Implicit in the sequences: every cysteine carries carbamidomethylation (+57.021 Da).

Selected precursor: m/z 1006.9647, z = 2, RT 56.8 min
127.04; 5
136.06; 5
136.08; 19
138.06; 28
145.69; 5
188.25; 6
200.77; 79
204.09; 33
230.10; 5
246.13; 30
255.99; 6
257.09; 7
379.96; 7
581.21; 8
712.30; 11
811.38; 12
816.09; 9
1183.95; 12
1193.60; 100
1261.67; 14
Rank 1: CLDGTCIPATLVCNYQK (60%)
Assigned peaks:
136.08: imm. Y
246.13: a2
712.30: y5
811.38: y6
1193.60: y10

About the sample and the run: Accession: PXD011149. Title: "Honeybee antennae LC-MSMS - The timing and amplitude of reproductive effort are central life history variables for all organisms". Sample from Apis mellifera. The peptides come from proteins digested with trypsin. The data come from Q Exactive.